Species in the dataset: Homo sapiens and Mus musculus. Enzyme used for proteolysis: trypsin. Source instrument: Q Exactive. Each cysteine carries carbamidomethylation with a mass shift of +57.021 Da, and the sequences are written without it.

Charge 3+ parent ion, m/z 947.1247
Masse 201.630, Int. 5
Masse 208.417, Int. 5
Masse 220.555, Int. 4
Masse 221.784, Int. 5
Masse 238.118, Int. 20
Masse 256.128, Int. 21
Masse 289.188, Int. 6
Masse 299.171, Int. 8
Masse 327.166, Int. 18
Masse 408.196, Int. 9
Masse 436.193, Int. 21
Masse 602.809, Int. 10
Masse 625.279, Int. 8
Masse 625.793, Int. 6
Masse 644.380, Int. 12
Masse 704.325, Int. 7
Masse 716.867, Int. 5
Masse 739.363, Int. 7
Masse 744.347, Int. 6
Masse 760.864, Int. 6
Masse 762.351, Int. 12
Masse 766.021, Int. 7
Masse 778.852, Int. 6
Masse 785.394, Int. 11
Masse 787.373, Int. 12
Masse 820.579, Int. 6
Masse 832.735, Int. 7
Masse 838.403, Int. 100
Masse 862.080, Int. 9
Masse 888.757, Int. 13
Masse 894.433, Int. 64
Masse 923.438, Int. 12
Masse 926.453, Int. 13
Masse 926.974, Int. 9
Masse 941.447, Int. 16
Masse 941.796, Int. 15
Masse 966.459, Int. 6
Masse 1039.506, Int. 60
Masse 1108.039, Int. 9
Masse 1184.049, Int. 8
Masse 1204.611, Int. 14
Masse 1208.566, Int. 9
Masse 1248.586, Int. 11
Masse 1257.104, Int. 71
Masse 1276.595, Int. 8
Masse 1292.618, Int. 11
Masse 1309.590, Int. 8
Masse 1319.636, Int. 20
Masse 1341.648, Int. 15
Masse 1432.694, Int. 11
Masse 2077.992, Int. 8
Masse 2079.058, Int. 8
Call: ASPAPGSGHPEGPGAHLDMNSLDRAQAAK (0.90)
Modifications: none | Molecular formula: C118H187N39O41S | Cleavages seen: 14 of 28 | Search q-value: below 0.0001 | Protein's organism: Homo sapiens | Precursor neutral mass: 2838.352 Da | Stretches of unproven order: G6-G8, P10-E11, G12-A15, M19-D23, R24-Q26, A27-K29
Annotated peaks:
1257.104,y25++
894.433,y27+++
1039.506,y20++
256.128,b3+
436.193,internal PGSGH
238.118,b3-H2O+
1319.636,y12+
327.166,b4+
941.447,prec-NH3+++
1204.611,y11+
926.453,y18++
923.438,y28+++
644.380,y6+
762.351,b9+
785.394,y14++
1292.618,y26++
1248.586,y25-NH3++
602.809,y11++
1208.566,y24++
862.080,y26+++
1108.039,y21++
2077.992,y20+
299.171,a4+
704.325,b16++
289.188,y3+
744.347,b9-H2O+
760.864,b17++
716.867,y13++